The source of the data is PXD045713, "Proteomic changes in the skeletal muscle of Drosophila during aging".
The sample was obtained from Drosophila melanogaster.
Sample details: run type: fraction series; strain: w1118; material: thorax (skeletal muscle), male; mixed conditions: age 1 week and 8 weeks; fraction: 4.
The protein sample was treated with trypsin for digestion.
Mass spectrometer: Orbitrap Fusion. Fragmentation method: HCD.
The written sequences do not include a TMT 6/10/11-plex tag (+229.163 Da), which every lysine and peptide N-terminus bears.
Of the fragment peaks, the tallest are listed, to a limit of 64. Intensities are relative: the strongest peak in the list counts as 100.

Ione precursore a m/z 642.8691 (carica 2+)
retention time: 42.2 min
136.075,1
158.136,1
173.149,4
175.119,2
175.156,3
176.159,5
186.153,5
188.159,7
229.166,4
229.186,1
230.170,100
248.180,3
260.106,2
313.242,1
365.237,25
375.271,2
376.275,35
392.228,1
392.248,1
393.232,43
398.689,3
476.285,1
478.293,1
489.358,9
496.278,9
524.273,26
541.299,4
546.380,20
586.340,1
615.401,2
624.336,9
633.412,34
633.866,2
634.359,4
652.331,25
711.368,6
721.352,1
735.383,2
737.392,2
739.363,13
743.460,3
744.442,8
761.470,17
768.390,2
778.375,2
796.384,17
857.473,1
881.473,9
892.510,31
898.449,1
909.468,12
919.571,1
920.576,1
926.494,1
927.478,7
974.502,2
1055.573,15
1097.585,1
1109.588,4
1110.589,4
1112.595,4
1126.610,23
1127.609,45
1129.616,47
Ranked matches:
* YMQSGLK [99%]
Modified residues: only the fixed ones
Calculated mass: 1283.7313 Da
Error: -6.0 ppm
Backbone bonds with an ion: 6 of 6
Protein match: Ubiquitin carboxyl-terminal hydrolase (Usp14, Q9VKZ8)
Location: 272-278
Taxon: Drosophila melanogaster
Neutral mass: 1283.724 Da
Residues the ladder does not order: none
Explained peaks:
  136.075 imm. Y
  230.170 whole tag
  260.106 internal MQ
  365.237 a1
  376.275 y1
  393.232 b1
  489.358 y2
  496.278 a2
  524.273 b2
  546.380 y3
  615.401 y4-H2O
  624.336 a3
  633.412 y4
  633.866 parent-H2O++
  634.359 parent-NH3++
  652.331 b3
  711.368 a4
  721.352 b4-H2O
  739.363 b4
  743.460 y5-H2O
  744.442 y5-NH3
  761.470 y5
  768.390 a5
  778.375 b5-H2O
  796.384 b5
  881.473 a6
  892.510 y6
  909.468 b6